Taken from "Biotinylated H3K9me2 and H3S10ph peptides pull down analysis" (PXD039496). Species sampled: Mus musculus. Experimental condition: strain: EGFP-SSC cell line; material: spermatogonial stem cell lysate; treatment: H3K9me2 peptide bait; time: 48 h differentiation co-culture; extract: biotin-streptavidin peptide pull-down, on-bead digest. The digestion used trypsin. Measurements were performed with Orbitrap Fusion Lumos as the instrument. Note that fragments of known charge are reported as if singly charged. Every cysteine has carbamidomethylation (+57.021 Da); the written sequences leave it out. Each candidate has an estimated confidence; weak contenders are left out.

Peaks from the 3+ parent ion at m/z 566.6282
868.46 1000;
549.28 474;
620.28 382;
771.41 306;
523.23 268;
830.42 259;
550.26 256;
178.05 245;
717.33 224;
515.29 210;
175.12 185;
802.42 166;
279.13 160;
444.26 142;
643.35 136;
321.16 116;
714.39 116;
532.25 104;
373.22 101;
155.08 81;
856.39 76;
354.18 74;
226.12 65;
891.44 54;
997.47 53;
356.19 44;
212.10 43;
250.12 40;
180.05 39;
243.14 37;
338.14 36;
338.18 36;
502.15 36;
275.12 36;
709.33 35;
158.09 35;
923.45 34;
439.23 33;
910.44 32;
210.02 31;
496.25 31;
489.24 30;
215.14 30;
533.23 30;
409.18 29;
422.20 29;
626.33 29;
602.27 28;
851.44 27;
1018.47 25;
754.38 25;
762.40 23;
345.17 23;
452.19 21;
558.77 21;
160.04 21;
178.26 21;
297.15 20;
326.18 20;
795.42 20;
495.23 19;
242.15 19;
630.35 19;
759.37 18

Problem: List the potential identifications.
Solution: AEHAGGPPLPGAQAAPTR
Conf.: 0.99
Other possibilities: -

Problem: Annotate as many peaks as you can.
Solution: 868.46 = y9, 620.28 = b7, 771.41 = y8, 523.23 = b6, 830.42 = b9, 717.33 = b8, 515.29 = y5, 175.12 = y1, 802.42 = a9, 444.26 = y4, 643.35 = y6, 714.39 = y7, 373.22 = y3, 155.08 = int GP, 354.18 = int PGAQ, 226.12 = int PGA, 356.19 = y3-NH3, 212.10 = int GGP, 338.14 = b3, 158.09 = y1-NH3, 496.25 = int PGAQAA, 409.18 = b4, 626.33 = y6-NH3, 602.27 = b7-H2O, 851.44 = y9-NH3, 754.38 = y8-NH3, 495.23 = a6

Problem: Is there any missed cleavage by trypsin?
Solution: Count: 0.